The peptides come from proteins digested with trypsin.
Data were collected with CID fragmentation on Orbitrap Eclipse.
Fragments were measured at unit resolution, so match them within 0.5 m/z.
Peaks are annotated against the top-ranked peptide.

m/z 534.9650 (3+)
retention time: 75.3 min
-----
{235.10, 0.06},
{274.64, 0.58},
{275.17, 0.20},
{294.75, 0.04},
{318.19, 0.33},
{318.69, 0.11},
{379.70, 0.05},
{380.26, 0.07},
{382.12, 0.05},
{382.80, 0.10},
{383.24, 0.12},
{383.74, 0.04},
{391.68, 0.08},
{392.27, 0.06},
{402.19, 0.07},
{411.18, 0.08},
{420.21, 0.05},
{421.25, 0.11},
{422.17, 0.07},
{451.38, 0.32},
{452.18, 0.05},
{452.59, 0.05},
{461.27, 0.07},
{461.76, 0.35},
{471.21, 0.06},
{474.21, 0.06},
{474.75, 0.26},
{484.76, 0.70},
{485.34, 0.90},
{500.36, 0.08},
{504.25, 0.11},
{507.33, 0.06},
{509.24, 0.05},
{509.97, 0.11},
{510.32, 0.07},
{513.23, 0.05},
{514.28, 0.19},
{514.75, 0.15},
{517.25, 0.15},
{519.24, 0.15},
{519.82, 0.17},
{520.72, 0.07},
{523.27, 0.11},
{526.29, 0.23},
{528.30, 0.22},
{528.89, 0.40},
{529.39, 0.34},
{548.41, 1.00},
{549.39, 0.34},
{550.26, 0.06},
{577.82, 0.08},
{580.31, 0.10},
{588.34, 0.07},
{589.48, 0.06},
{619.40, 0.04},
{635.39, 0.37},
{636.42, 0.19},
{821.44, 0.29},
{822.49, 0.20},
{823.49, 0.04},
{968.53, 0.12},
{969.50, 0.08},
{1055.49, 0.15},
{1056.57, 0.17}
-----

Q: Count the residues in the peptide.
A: A total of 9 residues.

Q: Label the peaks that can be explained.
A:
274.64	y2++ or b3++
318.19	b4++
382.80	y4-H2O++
391.68	y4++
402.19	b5-H2O++
411.18	b5++
420.21	b1
451.38	y1
484.76	y5++ or b6++
519.24	b7-H2O++ or y6-H2O++
528.30	y6++ or b7++
548.41	y2
549.39	y2 isotope
635.39	y3 or b4
821.44	b5
968.53	b6 or y5
1055.49	b7 or y6

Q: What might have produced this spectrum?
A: [TMTpro]-DAGSWFSPK[TMTpro]
Confidence in the match: 99%

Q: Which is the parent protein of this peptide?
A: Glycerophosphoryl diester phosphodiesterase (KY5_1899, A0A291Q610), residues 123 to 131.